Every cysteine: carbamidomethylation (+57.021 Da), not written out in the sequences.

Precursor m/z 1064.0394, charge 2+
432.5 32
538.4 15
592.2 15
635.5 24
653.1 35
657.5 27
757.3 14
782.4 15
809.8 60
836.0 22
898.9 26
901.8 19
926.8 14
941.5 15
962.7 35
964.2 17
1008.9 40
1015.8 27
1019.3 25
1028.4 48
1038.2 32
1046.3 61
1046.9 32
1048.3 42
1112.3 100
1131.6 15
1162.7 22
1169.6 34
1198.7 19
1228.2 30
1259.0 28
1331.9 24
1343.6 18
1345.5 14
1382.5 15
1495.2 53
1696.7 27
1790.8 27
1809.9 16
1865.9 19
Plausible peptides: {"(+26)-EGIITIESQDGGPFPQLGSR": "40%"}
Measured neutral mass: 2126.064 Da
What each peak is:
432.5: y4
635.5: b6-H2O
657.5: y6
782.4: b7
836.0: y16-H2O++
901.8: y8 or y17++
941.5: y9-NH3
1015.8: y10
1169.6: b11
1198.7: a12
1345.5: y13
1865.9: b18

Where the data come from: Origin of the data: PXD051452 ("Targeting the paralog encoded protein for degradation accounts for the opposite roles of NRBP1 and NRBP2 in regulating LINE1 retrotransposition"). The sample is from Homo sapiens. Sample conditions: strain: MCF-7; material: cells; extract: immunoprecipitate, in-gel trypsin digest. Digest: trypsin. MS2 resolution: low (0.5 m/z tolerance).